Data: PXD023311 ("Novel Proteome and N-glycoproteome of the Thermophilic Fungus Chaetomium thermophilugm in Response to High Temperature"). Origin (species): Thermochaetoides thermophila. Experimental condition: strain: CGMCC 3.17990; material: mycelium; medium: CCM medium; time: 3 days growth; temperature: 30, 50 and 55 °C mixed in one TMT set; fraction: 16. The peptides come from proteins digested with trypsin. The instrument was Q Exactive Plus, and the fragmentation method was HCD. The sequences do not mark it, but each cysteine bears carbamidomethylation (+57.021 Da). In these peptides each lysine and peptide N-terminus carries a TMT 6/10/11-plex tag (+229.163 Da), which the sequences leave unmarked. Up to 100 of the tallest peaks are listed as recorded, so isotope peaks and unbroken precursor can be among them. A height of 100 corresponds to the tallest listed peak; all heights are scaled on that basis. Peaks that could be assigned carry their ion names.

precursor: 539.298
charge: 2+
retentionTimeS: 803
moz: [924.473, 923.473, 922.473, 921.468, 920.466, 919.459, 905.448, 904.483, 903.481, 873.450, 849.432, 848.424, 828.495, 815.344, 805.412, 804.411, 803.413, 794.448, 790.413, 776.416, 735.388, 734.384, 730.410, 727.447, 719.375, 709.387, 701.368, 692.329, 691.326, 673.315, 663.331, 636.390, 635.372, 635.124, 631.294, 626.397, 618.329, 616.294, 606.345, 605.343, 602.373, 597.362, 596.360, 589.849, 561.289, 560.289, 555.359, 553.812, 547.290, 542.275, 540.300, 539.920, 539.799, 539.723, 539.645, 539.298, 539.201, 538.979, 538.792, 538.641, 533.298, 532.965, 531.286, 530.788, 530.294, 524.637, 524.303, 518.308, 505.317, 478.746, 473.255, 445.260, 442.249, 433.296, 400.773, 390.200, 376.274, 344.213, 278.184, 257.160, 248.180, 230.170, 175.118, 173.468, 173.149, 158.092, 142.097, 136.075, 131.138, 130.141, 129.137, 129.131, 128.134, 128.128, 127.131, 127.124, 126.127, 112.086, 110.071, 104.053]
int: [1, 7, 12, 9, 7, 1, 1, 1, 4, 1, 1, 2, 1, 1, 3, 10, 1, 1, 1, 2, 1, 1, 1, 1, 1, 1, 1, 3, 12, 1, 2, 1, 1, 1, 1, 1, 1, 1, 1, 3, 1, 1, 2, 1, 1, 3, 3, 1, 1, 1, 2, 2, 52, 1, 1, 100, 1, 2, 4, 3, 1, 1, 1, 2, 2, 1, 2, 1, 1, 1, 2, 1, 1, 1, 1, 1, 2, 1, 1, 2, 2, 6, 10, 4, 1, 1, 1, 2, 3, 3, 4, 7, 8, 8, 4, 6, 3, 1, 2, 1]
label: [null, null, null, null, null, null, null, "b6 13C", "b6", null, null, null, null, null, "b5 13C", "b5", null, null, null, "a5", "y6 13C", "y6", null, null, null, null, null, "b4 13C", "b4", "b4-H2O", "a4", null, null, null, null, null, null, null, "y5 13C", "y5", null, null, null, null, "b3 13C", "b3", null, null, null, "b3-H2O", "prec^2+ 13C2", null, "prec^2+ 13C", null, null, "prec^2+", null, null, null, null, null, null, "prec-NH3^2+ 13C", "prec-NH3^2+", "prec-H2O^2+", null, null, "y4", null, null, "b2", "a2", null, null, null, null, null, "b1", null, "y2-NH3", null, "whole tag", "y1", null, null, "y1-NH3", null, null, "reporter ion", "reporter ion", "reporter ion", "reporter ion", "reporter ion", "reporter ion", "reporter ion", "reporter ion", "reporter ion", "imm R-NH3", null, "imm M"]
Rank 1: NESMIVR
Conf.: 99%
Modified residues: only the fixed ones; Monoisotopic mass: 1076.5851 Da; Share of listed intensity explained: 72%; Bonds covered: 6 of 6; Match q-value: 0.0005; Protein match: 5'-3' exoribonuclease 1 (CTHT_0028500, G0S7R0); Protein's organism: Chaetomium thermophilum; Neutral mass: 1076.581 Da; Residues whose order the peaks leave open: none
Likely also present: ESTATATTAPVIAR [z=3] - b3 547.290, y5 555.359, b4 618.329, y6 626.397, b5 719.375, y7 727.447, b6 790.413, y8 828.495